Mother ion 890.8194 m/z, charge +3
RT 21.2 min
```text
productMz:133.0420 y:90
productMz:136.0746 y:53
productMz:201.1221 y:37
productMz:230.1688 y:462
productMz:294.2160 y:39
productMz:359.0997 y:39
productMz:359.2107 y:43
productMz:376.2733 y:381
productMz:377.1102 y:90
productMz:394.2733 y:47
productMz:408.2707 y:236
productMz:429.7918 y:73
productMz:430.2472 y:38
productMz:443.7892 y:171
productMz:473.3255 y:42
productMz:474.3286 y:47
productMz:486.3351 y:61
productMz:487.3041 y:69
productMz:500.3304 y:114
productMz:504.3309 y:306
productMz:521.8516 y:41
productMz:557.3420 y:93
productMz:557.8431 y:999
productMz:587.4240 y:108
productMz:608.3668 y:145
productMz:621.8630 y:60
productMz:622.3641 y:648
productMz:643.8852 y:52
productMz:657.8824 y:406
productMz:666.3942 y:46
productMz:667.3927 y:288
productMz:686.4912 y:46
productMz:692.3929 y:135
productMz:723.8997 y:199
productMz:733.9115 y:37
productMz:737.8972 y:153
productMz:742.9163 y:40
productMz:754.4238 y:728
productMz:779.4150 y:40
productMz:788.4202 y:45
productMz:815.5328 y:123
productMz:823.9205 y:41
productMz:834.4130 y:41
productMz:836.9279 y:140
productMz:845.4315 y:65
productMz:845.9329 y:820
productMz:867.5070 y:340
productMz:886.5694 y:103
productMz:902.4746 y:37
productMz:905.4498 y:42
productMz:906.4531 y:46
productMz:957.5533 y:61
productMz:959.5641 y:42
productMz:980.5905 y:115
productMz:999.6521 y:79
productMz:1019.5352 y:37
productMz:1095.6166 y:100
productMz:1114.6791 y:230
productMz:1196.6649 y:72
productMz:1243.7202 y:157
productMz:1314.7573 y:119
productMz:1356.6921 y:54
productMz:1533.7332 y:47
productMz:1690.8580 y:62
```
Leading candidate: [TMT6plex]-K[TMT6plex]VEALDEAC[Carbamidomethyl]TDLLSYQK[TMT6plex] (prob. 99%)
Formula: C109[13C]12H199N24[15N]3O37S
Error: -7.1 ppm
Explained intensity: 83%
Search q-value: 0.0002
Measured neutral mass: 2669.436 Da
Residues the ladder does not order: none
Fragment matches:
```text
productMz:133.0420 y:90 ann:imm(C(cam))
productMz:136.0746 y:53 ann:imm(Y)
productMz:201.1221 y:37 ann:LS internal
productMz:230.1688 y:462 ann:cleaved tag
productMz:294.2160 y:39 ann:b1^2
productMz:359.0997 y:39 ann:C[Carbamidomethyl]TD-H2O internal
productMz:359.2107 y:43 ann:unassigned
productMz:376.2733 y:381 ann:y1
productMz:377.1102 y:90 ann:C[Carbamidomethyl]TD internal
productMz:394.2733 y:47 ann:unassigned
productMz:408.2707 y:236 ann:b3^2
productMz:429.7918 y:73 ann:unassigned
productMz:430.2472 y:38 ann:unassigned
productMz:443.7892 y:171 ann:b4^2
productMz:473.3255 y:42 ann:unassigned
productMz:474.3286 y:47 ann:unassigned
productMz:486.3351 y:61 ann:unassigned
productMz:487.3041 y:69 ann:y2-NH3
productMz:500.3304 y:114 ann:b5^2
productMz:504.3309 y:306 ann:y2
productMz:521.8516 y:41 ann:unassigned
productMz:557.3420 y:93 ann:unassigned
productMz:557.8431 y:999 ann:b6^2
productMz:587.4240 y:108 ann:b1
productMz:608.3668 y:145 ann:unassigned
productMz:621.8630 y:60 ann:unassigned
productMz:622.3641 y:648 ann:b7^2
productMz:643.8852 y:52 ann:unassigned
productMz:657.8824 y:406 ann:b8^2
productMz:666.3942 y:46 ann:unassigned
productMz:667.3927 y:288 ann:y3
productMz:686.4912 y:46 ann:b2
productMz:692.3929 y:135 ann:unassigned
productMz:723.8997 y:199 ann:unassigned
productMz:733.9115 y:37 ann:unassigned
productMz:737.8972 y:153 ann:b9^2
productMz:742.9163 y:40 ann:unassigned
productMz:754.4238 y:728 ann:y4
productMz:779.4150 y:40 ann:b10-H2O^2
productMz:788.4202 y:45 ann:b10^2
productMz:815.5328 y:123 ann:b3
productMz:823.9205 y:41 ann:unassigned
productMz:834.4130 y:41 ann:unassigned
productMz:836.9279 y:140 ann:b11-H2O^2
productMz:845.4315 y:65 ann:unassigned
productMz:845.9329 y:820 ann:b11^2
productMz:867.5070 y:340 ann:y5
productMz:886.5694 y:103 ann:b4
productMz:902.4746 y:37 ann:b12^2
productMz:905.4498 y:42 ann:unassigned
productMz:906.4531 y:46 ann:unassigned
productMz:957.5533 y:61 ann:unassigned
productMz:959.5641 y:42 ann:unassigned
productMz:980.5905 y:115 ann:y6
productMz:999.6521 y:79 ann:b5
productMz:1019.5352 y:37 ann:unassigned
productMz:1095.6166 y:100 ann:y7
productMz:1114.6791 y:230 ann:b6
productMz:1196.6649 y:72 ann:y8
productMz:1243.7202 y:157 ann:b7
productMz:1314.7573 y:119 ann:b8
productMz:1356.6921 y:54 ann:y9
productMz:1533.7332 y:47 ann:unassigned
productMz:1690.8580 y:62 ann:b11
```

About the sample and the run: The proteins underwent trypsin digestion. Ion dissociation was performed by HCD.